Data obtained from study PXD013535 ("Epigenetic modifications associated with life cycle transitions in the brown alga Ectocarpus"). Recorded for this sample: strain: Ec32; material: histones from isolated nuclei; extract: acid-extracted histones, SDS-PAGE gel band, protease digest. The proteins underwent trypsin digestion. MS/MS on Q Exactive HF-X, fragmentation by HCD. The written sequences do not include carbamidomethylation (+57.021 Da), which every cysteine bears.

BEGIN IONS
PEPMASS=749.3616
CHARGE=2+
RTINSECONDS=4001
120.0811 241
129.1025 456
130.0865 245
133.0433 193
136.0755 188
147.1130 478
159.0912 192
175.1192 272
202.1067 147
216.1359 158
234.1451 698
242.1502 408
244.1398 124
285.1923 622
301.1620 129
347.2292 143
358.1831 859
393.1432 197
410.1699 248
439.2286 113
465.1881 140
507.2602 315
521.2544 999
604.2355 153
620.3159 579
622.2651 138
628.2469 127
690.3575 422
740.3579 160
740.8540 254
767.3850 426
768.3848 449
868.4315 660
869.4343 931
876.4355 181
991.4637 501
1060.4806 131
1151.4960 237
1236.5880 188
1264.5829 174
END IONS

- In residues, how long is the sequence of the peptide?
  12 amino acid residues.

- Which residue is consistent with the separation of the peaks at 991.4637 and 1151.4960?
  For a gap of 160.0323, the match is cysteine (C) with carbamidomethylation, with residue mass 160.0306.

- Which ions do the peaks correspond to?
  y1 +K = 147.1130; y2 +S = 234.1451; y3 +L = 347.2292; y4 +C = 507.2602; b6 = 690.3575; b7 +W = 876.4355; b8 +D = 991.4637; b9 +C = 1151.4960; b10 +L = 1264.5829; y1-18 = 129.1025; y1-17 = 130.0865; y2-18 = 216.1359; a2 = 244.1398; a10 = 1236.5880; p-18(2+) = 740.3579; p-17(2+) = 740.8540; imm(F) = 120.0811; imm(C(cam)) = 133.0433; imm(W) = 159.0912

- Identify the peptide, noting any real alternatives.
  - RDFTGLWDCLSK	99%

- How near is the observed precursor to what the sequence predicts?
  The computed m/z is 749.3614; the error is therefore +0.3 ppm.

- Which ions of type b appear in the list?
  b6, b7, b8, b9 and b10.

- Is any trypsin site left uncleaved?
  The enzyme failed to cut after R1, giving a count of 1.